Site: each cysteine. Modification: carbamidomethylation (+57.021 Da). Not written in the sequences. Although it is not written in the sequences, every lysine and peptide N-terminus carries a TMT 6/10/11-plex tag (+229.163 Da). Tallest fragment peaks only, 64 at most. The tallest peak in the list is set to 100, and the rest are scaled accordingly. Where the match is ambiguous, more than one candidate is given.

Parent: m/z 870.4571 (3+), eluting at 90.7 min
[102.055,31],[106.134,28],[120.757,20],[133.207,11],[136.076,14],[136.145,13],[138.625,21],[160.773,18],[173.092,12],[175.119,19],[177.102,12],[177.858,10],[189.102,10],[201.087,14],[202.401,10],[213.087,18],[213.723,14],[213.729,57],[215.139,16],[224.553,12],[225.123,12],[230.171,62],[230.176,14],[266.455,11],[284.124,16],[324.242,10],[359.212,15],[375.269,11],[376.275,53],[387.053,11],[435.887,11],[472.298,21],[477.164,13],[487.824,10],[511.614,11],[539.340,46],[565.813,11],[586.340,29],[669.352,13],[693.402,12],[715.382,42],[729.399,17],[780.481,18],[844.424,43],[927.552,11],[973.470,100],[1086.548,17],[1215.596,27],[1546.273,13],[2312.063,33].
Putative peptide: ELNEEELEAETLEALQYK (very high)
Modified residues: only the fixed ones
Theoretical neutral mass: 2608.3525 Da
Share of listed intensity explained: 48%
Bond coverage: 11 of 17
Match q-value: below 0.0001
Source protein: Structural maintenance of chromosomes protein (glu, Q9U6I2)
Protein positions: 1073-1090
Organism: Drosophila melanogaster
Precursor neutral mass: 2608.349 Da
Order not fixed by the main ion series: A9-A14, L15-Q16
Peak annotations: b6 (973.47); tag ion (230.17); y1 (376.28); y2 (539.34); b5 (844.42); b4 (715.38); Imm-E (102.06); b3 (586.34); b8 (1215.60); b2 (472.30); y4 (780.48); b7 (1086.55); b1 (359.21); Imm-Y (136.08)

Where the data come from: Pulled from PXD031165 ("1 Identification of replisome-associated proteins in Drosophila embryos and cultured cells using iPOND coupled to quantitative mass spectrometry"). The sample analysed here came from Drosophila melanogaster. The sample: material: whole embryos; time: 3-5 h after egg laying (post-MZT); extract: iPOND streptavidin pull-down of EdU-labelled nascent chromatin; multiplexed conditions: EdU pulse and thymidine chase replicates. Enzyme: trypsin. Tandem mass spectra were obtained by HCD.